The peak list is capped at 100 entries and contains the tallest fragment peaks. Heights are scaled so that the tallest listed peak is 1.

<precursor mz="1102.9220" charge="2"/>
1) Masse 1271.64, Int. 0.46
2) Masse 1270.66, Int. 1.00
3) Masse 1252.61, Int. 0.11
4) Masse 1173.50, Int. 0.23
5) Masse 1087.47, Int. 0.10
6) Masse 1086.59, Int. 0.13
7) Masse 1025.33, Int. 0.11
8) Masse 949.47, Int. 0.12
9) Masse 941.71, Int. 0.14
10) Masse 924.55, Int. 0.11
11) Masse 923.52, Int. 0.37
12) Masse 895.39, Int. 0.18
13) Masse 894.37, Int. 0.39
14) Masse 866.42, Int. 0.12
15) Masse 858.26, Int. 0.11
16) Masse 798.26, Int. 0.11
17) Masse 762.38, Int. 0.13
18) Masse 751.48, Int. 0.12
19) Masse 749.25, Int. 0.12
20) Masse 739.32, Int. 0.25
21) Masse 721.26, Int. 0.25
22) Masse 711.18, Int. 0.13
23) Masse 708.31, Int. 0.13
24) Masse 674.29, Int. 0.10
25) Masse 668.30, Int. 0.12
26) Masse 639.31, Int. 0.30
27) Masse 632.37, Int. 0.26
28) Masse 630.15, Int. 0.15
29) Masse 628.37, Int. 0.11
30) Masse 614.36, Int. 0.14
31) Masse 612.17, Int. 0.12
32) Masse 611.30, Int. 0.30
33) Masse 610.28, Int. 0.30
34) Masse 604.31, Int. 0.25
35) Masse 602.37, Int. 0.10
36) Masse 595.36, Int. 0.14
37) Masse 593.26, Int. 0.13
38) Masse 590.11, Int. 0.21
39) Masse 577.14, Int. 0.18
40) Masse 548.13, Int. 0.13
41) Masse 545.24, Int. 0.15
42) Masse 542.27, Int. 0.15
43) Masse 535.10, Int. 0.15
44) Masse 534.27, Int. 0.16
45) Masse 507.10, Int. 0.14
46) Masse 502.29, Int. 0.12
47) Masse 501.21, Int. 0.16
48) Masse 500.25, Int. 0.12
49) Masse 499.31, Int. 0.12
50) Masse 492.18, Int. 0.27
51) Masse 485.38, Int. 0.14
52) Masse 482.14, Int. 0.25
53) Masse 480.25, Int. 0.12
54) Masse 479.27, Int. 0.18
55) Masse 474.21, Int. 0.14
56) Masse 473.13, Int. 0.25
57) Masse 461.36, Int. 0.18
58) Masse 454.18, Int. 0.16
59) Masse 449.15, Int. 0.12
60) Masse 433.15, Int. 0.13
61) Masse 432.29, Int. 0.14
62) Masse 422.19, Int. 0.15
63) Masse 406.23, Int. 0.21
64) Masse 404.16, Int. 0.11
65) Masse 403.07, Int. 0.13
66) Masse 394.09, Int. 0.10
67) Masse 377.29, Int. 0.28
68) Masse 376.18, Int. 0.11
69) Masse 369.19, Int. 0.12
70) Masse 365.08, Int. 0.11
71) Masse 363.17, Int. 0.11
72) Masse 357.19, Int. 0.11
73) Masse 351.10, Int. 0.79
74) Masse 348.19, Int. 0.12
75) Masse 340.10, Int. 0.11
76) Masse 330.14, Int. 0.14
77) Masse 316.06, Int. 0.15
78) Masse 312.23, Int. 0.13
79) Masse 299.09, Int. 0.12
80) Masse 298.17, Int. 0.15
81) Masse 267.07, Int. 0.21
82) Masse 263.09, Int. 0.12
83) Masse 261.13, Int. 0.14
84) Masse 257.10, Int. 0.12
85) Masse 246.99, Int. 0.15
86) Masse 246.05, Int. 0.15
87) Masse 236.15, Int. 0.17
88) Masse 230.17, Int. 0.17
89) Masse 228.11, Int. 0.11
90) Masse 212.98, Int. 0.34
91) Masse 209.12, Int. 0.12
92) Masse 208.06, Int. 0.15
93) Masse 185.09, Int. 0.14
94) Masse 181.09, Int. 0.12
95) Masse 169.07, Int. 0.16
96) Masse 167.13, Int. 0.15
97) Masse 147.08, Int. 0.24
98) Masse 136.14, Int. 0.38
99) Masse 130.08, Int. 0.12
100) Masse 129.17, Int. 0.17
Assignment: GAS[+79.9663]S[+79.9663]PDMEPSYGGGLFDMVK
Posterior probability: 0.99
Elemental formula: C88H135N21O37P2S2
Theoretical neutral mass: 2203.8244 Da
Precursor mass error: +2.3 ppm
Matched intensity: 27%
Bonds covered: 10 of 19
Protein: Auxilin (Dnajc6, Q80TZ3)
Location: 33-52
Precursor neutral mass: 2203.829 Da
Residues whose order the peaks leave open: G1-E8, G13-L15
Peak annotations:
| m/z | ion |
|---|---|
| 1270.66 | y12 |
| 1271.64 | y12 iso1 |
| 136.14 | immonium Y |
| 923.52 | y9 |
| 639.31 | y5 |
| 377.29 | y3 |
| 492.18 | y4 |
| 147.08 | y1 |
| 1173.50 | y11 |
| 577.14 | b6-H3PO4 |
| 129.17 | b2 or y1-H2O |
| 246.05 | y2 |
| 1086.59 | y10 |
| 708.31 | b7-H3PO4 |
| 866.42 | y8 |
| 365.08 | b4-H3PO4 |
| 228.11 | y2-H2O |
| 924.55 | y9 iso1 |
| 1087.47 | y10 iso1 |

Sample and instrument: Taxon: Mus musculus. Acquired on Orbitrap Fusion Lumos. Fragments were measured at unit resolution, so match them within 0.5 m/z.